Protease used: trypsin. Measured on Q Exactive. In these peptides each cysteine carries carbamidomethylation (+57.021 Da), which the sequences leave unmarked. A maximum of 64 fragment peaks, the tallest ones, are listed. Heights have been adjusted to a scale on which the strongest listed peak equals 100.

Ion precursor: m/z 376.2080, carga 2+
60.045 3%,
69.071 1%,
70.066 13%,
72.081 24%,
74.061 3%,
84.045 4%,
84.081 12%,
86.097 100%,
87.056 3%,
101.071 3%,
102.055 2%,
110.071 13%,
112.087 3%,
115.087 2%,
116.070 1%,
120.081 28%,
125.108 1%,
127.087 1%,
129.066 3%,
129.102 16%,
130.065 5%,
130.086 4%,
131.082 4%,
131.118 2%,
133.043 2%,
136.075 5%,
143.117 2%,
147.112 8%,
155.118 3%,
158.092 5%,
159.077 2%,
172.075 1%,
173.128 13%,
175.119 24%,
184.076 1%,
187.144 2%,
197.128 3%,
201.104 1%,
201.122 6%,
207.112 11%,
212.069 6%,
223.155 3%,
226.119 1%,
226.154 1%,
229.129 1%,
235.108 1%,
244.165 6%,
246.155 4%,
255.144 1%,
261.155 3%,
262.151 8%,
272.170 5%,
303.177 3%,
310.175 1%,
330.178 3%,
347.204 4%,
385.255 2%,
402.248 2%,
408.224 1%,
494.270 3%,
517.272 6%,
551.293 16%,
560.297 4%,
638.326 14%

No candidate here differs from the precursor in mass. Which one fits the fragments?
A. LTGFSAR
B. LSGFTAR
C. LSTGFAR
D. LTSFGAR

Select B (LSGFTAR).

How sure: secure, 99%
What each peak is:
- y1, 175.12
- y2, 246.16
- y3, 347.20
- y4, 494.27
- y5, 551.29
- y6, 638.33
- b2, 201.12
- y1-NH3, 158.09
- y2-NH3, 229.13
- y3-NH3, 330.18
- a2, 173.13
- immonium S, 60.05
- immonium T, 74.06
- immonium L/I, 86.10
- immonium R-NH3, 112.09
- immonium F, 120.08